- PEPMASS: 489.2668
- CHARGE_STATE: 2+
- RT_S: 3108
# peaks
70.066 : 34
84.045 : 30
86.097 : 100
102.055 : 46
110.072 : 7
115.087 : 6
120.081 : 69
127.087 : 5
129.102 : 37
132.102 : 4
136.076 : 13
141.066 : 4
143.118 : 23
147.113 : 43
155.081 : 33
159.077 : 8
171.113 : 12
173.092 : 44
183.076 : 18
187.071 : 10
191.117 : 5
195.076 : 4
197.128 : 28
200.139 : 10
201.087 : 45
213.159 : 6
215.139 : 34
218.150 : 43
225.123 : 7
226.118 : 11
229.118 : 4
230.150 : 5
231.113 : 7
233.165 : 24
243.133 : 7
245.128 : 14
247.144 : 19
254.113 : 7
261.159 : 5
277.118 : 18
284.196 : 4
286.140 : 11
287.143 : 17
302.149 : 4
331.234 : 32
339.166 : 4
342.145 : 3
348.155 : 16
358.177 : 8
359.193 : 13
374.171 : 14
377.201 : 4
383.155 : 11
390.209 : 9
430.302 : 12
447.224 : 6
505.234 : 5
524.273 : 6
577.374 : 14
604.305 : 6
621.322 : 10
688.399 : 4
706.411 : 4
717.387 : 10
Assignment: EAAEFVLAK
Reliability: 99%
Mass error: -4.0 ppm | Intensity explained: 59% | Bonds covered: 7 of 8 | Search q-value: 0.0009 | Protein match: 26S proteasome regulatory subunit RPN7 (RPN7, Q06103)
Fragment matches:
- immonium E-H2O, 84.045
- immonium L/I, 86.097
- a1, 102.055
- immonium F, 120.081
- y1-H2O, 129.102
- y1, 147.113
- a2, 173.092
- b2-H2O, 183.076
- y2-H2O, 200.139
- b2, 201.087
- VL internal, 213.159
- y2, 218.150
- FV internal, 247.144
- b3-H2O, 254.113
- EF internal, 277.118
- VLA internal, 284.196
- y3, 331.234
- AEF internal, 348.155
- b4-H2O, 383.155
- y4, 430.302
- AEFV internal, 447.224
- y5, 577.374
- y6-H2O, 688.399
- y6, 706.411

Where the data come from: Sample species: Saccharomyces cerevisiae. Sample conditions: medium: YPD. Protease used: trypsin. Spectra were acquired on Q Exactive HF.